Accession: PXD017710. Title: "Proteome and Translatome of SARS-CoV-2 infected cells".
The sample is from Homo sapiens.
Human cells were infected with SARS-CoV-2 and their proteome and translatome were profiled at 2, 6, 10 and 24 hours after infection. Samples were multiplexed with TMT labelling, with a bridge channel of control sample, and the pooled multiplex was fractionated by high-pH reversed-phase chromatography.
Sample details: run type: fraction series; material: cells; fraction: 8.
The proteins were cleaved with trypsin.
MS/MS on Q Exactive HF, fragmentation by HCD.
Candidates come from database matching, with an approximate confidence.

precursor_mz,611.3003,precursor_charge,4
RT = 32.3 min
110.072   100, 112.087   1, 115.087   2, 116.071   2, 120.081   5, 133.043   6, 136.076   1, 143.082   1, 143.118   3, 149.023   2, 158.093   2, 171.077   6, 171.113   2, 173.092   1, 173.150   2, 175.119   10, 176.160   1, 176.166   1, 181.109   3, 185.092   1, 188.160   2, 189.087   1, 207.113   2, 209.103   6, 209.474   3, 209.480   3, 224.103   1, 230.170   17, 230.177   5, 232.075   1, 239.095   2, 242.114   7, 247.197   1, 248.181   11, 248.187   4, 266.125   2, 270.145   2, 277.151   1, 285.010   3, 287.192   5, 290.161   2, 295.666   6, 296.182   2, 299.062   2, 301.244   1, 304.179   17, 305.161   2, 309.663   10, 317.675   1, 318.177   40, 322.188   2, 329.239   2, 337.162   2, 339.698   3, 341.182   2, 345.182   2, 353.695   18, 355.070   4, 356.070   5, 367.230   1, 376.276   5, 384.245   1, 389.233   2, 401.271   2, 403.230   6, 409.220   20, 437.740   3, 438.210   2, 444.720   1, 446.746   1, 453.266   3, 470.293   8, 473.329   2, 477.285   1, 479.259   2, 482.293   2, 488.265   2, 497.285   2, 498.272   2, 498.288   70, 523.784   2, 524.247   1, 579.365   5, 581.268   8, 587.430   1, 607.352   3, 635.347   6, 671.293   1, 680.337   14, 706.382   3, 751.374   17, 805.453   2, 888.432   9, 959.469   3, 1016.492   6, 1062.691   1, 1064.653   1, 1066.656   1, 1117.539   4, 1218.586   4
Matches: {"[TMT6plex]-GPNHAVSTAC[Carbamidomethyl]TTGAHAVGDSFR": "99%"}
Calculated monoisotopic mass: 2441.1709 Da | Intensity explained: 78% | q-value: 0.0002 | Protein: 3-oxoacyl-[acyl-carrier-protein] synthase, mitochondrial (OXSM, Q9NWU1) | Protein positions: 200-221 | Neutral mass: 2441.172 Da | Order not shown by the fragments: T8-C10
What each peak is:
  175.119 y1+
  322.188 y2+
  409.220 y3+
  524.247 y4+
  581.268 y5+
  680.337 y6+
  751.374 y7+
  888.432 y8+
  444.720 y8++
  959.469 y9+
  1016.492 y10+
  1117.539 y11+
  1218.586 y12+
  287.192 b1+
  384.245 b2+
  498.288 b3+
  635.347 b4+
  318.177 b4++
  706.382 b5+
  353.695 b5++
  805.453 b6+
  403.230 b6++
  446.746 b7++
  158.093 y1-NH3+
  304.179 y2-H2O+
  305.161 y2-NH3+
  309.663 b4-NH3++
  345.182 b5-NH3++
  437.740 b7-H2O++
  488.265 b8-H2O++
  523.784 b9-H2O++
  470.293 a3+
  607.352 a4+
  143.118 internal-AV-CO
  171.077 internal-ST-H2O
  171.113 internal-AV
  173.092 internal-TA
  181.109 internal-HA-CO
  189.087 internal-ST
  209.103 internal-HA
  232.075 internal-AC[Carbamidomethyl]
  266.125 internal-GAH
  337.162 internal-GAHA
  110.072 immonium H
  112.087 immonium R-NH3
  120.081 immonium F
  133.043 immonium C(cam)
  230.170 intact tag